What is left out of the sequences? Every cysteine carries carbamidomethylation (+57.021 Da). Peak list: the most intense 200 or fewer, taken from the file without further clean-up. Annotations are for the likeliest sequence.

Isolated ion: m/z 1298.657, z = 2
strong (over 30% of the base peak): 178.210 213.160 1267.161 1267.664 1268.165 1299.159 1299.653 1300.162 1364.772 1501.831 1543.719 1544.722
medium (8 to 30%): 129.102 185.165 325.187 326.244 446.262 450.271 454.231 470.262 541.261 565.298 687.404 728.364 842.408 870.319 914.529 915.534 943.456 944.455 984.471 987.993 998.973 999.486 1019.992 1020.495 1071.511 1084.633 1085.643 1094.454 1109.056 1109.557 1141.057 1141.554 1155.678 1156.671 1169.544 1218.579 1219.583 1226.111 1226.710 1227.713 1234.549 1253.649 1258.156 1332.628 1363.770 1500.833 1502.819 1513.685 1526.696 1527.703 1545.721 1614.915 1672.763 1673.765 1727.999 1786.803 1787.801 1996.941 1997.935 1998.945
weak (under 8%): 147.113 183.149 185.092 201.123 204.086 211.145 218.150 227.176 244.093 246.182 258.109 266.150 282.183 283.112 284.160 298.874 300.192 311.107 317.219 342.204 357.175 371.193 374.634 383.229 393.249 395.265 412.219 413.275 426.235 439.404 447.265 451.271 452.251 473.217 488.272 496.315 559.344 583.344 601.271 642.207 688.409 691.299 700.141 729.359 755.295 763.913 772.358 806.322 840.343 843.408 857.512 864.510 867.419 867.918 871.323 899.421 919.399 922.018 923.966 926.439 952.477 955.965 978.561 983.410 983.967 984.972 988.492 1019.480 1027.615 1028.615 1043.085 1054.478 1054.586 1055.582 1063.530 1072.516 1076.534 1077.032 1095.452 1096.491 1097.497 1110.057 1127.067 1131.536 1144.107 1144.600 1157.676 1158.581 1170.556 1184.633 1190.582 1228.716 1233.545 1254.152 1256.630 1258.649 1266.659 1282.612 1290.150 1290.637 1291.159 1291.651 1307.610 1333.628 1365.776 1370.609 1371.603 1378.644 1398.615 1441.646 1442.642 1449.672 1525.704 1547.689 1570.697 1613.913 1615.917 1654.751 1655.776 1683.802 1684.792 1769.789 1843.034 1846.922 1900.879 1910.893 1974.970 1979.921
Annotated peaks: 147.113 (y_1 +K) | 218.150 (y_2 +A) | 317.219 (y_3 +V) | 446.262 (y_4 +E) | 559.344 (y_5 +I) | 687.404 (y_7 +GA) | 857.512 (y_9 +GI) | 914.529 (y_10 +G) | 1027.615 (y_11 +L) | 1084.633 (y_12 +G) | 1155.678 (y_13 +A) | 1226.710 (y_14 +A) | 1363.770 (y_15 +H) | 1500.833 (y_16 +H) | 1613.913 (y_17 +I) | 311.107 (b_2 +M[Oxidation]Y) | 642.207 (b_5 +SDE) | 755.295 (b_6 +I) | 870.319 (b_7 +D) | 983.410 (b_8 +I) | 1096.491 (b_9 +I) | 1233.545 (b_10 +H) | 1370.609 (b_11 +H) | 1441.646 (b_12 +A) | 983.967 (b_19++) | 1019.480 (b_20++ +A) | 129.102 (y_1-H2O) | 201.123 (y_2-NH3) | 300.192 (y_3-NH3) | 691.299 (b_6-CH4SO) | 806.322 (b_7-CH4SO) | 919.399 (b_8-CH4SO) | 1169.544 (b_10-CH4SO) | 1131.536 (b_22-H2O++) | 283.112 (a_2) | 1266.659 (precursor-CH4SO++) | 1290.150 (precursor-NH3++) | 447.265 (y_4 M+1) | 688.409 (y_7 M+1) | 871.323 (b_7 M+1) | 915.534 (y_10 M+1) | 1028.615 (y_11 M+1) | 1085.643 (y_12 M+1) | 1097.497 (b_9 M+1) | 1156.671 (y_13 M+1) | 1157.676 (y_13 M+2) | 1170.556 (b_10-CH4SO M+1) | 1227.713 (y_14 M+1) | 1228.716 (y_14 M+2) | 1234.549 (b_10 M+1) | 1290.637 (precursor-NH3++ M+1) | 1291.159 (precursor-NH3++ M+2) | 1291.651 (precursor-NH3++ M+3) | 1371.603 (b_11 M+1) | 1442.642 (b_12 M+1) | 1501.831 (y_16 M+1) | 1502.819 (y_16 M+2) | 1614.915 (y_17 M+1) | 1615.917 (y_17 M+2)
Suggested sequence: M[Oxidation]YSDEIDIIHHAAGLGGIGAIEVAK, probability 0.99
Mods: oxidation on M1
Monoisotopic mass: 2595.3003 Da
Share of listed intensity explained: 23%
Backbone bonds with an ion: 20 of 24

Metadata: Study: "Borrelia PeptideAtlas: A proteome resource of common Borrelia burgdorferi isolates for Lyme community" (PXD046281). Organism of origin: Borreliella burgdorferi. Cultured spirochetes; membrane proteins enriched by surface biotinylation, total proteome fractionated by high pH reversed-phase chromatography; tryptic digests analysed by LC-MS/MS (Q Exactive and other instruments).